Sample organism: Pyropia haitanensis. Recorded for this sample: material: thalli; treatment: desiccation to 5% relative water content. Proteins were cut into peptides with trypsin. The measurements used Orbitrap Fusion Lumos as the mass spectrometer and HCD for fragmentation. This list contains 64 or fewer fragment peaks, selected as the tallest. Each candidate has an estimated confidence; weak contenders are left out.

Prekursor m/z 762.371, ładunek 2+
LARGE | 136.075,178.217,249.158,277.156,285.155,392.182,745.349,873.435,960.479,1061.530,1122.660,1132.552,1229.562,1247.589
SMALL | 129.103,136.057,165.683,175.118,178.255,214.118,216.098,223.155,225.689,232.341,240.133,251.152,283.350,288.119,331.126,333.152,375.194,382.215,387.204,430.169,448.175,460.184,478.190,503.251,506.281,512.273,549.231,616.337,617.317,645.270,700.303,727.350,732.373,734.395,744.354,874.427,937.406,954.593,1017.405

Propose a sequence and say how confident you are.
YIDATSQELQAER, 0.99

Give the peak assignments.
1247.589: y11; 249.158: a2; 1061.530: y9; 136.075: imm. Y; 960.479: y8; 1132.552: y10; 873.435: y7; 392.182: b3; 277.156: b2; 1229.562: y11-H2O; 175.118: y1; 216.098: internal-SQ; 616.337: y5; 375.194: y3; 503.251: y4; 288.119: internal-DAT

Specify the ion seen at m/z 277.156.
The peak at m/z 277.156 is assigned to b2, which represents the first 2 residues (YI), charge 1+.